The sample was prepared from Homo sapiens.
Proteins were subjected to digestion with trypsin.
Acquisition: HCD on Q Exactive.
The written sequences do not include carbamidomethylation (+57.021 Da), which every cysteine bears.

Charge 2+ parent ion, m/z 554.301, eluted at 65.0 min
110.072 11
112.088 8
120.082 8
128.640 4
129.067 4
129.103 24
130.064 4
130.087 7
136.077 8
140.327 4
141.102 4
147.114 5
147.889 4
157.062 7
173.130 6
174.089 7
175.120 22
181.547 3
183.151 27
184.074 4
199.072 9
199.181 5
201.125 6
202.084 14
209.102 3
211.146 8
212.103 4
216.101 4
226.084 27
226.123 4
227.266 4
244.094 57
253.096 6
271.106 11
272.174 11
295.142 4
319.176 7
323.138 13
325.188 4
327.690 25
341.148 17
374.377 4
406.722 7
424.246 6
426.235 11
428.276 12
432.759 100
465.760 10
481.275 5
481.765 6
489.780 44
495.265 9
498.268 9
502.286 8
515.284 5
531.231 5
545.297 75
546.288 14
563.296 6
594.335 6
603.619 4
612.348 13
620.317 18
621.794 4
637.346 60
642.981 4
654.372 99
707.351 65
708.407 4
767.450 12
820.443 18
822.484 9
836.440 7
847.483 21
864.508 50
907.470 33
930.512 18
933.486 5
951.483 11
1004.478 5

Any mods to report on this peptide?
Modifications to report: none.

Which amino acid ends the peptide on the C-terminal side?
R, that is, arginine.

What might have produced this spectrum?
ENPLPERPR 99%

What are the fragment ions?
112.088 immonium R-NH3, 175.120 y1, 183.151 int(PL-CO), 211.146 int(PL), 212.103 int(NP), 216.101 a2, 226.084 b2-H2O, 244.094 b2, 272.174 y2, 319.176 y5-NH3²⁺, 323.138 b3-H2O, 325.188 int(NPL), 327.690 y5²⁺, 341.148 b3, 424.246 y7-NH3²⁺, 428.276 y3, 432.759 y7²⁺, 489.780 y8²⁺, 545.297 p-H2O²⁺, 637.346 y5-NH3, 654.372 y5, 767.450 y6, 847.483 y7-NH3, 864.508 y7, 933.486 b8